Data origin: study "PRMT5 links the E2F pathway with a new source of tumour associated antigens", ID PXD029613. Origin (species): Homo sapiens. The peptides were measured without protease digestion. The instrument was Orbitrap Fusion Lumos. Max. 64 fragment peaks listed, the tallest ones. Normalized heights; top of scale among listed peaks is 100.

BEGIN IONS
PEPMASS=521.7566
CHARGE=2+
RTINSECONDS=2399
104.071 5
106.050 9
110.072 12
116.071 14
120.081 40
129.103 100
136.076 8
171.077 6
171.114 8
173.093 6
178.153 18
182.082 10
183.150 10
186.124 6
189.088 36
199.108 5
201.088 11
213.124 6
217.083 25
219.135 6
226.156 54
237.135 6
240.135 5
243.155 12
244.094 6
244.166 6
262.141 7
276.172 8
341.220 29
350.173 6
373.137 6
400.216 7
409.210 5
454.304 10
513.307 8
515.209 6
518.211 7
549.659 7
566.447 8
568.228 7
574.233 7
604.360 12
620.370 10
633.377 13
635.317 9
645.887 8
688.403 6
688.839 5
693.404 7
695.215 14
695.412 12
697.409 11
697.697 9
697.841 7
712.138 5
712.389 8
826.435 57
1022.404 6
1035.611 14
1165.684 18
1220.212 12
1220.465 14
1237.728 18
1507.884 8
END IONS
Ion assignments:
826.435	y7+
226.156	y2-H2O+
189.088	a2+
341.220	y3+
217.083	b2+
116.071	y1+
454.304	y4+
712.389	y6+
244.166	y2+
373.137	ENE internal
Candidate: SENEELPKP, almost certain, 99%
Chemical formula: C44H71N11O18
Monoisotopic mass: 1041.4979 Da
Precursor error: +0.8 ppm
Cleavages seen: 6 of 8
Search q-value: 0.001
From protein: Protein IWS1 homolog (IWS1, Q96ST2)
Species: Homo sapiens
Neutral mass: 1041.499 Da